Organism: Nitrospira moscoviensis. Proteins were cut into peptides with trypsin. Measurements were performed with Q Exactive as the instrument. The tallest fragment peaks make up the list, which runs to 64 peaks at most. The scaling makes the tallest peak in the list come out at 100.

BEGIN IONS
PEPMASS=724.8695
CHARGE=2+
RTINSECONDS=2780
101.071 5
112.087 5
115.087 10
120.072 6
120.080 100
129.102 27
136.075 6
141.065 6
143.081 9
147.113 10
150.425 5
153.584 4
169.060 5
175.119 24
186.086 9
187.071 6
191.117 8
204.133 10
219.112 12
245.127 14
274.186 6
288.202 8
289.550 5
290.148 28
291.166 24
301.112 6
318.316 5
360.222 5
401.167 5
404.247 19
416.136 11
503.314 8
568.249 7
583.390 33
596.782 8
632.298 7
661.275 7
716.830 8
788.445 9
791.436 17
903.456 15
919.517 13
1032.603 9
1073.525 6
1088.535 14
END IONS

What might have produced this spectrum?
AAFAGQDGEVVISGK
Probability correct: 0.99

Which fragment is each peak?
147.113	y1 +K
204.133	y2 +G
291.166	y3 +S
404.247	y4 +I
503.314	y5 +V
788.445	y8 +GEV
1088.535	y11 +GQD
143.081	b2 +AA
290.148	b3 +F
129.102	y1-H2O
115.087	a2
169.060	int. GE-H2O
186.086	int. GQ
187.071	int. GE
191.117	int. AF-CO
219.112	int. AF
301.112	int. GQD
401.167	int. DGEV
101.071	Imm-Q
120.080	Imm-F

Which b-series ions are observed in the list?
b2 and b3.

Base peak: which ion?
m/z 120.080 is labelled Imm-F, which refers to the immonium ion of phenylalanine.

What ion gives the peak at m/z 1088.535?
What appears at m/z 1088.535 is y11, namely the last 11 residues (GQDGEVVISGK), charge 1+.